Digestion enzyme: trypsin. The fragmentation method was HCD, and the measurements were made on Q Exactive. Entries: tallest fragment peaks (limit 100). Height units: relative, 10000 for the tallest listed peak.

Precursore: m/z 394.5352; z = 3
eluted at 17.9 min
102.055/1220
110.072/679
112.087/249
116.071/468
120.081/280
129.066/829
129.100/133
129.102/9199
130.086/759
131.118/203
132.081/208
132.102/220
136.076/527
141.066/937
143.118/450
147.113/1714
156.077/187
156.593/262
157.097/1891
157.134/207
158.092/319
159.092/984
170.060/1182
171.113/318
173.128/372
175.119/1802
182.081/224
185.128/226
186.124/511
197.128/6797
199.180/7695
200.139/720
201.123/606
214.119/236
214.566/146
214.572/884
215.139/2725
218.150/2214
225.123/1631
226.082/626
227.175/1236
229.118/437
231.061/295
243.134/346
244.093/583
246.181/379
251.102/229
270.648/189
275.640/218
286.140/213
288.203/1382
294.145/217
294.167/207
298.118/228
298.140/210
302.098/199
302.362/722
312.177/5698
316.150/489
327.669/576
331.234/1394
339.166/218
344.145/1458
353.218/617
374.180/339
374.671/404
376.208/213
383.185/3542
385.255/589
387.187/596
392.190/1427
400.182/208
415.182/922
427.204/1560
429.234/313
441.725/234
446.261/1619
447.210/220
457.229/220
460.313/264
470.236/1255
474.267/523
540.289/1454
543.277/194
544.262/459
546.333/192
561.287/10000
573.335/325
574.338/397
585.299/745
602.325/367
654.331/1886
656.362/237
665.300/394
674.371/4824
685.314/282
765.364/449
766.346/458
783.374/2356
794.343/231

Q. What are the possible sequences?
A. ELGVQ[+0.9840]NLDHR, probability 0.99

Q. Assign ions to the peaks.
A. a_1 (102.055), immonium H (110.072), immonium R-NH3 (112.087), y_2++ (156.593), y_1-NH3 (158.092), y_1 (175.119), a_2 (215.139), b_2-H2O (225.123), b_2 (243.134), y_4++ (270.648), GVQ[+0.9840] internal (286.140), y_2-H2O (294.167), y_2 (312.177), y_5++ (327.669), y_6-H2O++ (383.185), y_6++ (392.190), GVQ[+0.9840]N internal (400.182), y_3 (427.204), y_7++ (441.725), y_8++ (470.236), y_4 (540.289), y_5 (654.331), y_6-H2O (765.364), y_6-NH3 (766.346), y_6 (783.374)

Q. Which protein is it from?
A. NADH-quinone oxidoreductase (JBJ86_04390, A0AAN5PEI8), residues 334 to 343 (shared; other genes: 4).

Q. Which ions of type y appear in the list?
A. y1, y2, y3, y4, y5, y6, y7 and y8.